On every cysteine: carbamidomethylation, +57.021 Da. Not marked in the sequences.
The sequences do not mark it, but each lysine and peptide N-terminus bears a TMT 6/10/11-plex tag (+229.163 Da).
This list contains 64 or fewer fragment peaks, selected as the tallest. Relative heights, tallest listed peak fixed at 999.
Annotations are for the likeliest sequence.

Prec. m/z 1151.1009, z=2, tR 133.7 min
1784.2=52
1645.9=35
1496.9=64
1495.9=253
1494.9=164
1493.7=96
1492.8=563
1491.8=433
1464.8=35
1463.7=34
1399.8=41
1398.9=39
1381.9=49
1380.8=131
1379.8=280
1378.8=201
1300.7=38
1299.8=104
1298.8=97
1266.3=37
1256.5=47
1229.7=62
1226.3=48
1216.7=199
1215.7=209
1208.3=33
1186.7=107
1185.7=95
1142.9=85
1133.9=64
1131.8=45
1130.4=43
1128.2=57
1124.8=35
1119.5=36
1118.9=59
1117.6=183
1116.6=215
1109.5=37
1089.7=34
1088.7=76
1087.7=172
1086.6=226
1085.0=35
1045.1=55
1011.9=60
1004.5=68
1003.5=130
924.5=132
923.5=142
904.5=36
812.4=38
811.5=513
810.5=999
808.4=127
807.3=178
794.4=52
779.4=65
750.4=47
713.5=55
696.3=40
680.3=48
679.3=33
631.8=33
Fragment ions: 713.5 [y6]; 810.5 [y7 +P]; 923.5 [y8 +I]; 1086.6 [y9 +Y]; 1185.7 [y10 +V]; 1298.8 [y11 +L]; 1494.9 [y13 +PV]; 679.3 [b3 +ECC]; 807.3 [b4 +Q]; 904.5 [b5 +P]; 1003.5 [b6 +V]; 1116.6 [b7 +L]; 1215.7 [b8 +V]; 1378.8 [b9 +Y]; 1491.8 [b10 +I]; 1379.8 [y12-H2O]; 779.4 [a4]; 811.5 [y7 iso1]; 1004.5 [b6 iso1]; 1087.7 [y9 iso1]; 1117.6 [b7 iso1]; 1216.7 [b8 iso1]
First choice: ECCQPVLVYIPPQAELR
Confidence: 99%
PTMs: only the fixed ones; Mass error: +0.5 ppm; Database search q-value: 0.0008; Protein match: Acetyl-CoA carboxylase 1 (ACACA, Q13085); Organism: Homo sapiens

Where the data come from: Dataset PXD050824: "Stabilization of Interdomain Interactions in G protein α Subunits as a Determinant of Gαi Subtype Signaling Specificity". The sample was sourced from Homo sapiens. Digested with trypsin. The instrument in this experiment was Orbitrap Fusion; ions were fragmented by CID. Expect fragment mass errors of up to 0.5 m/z.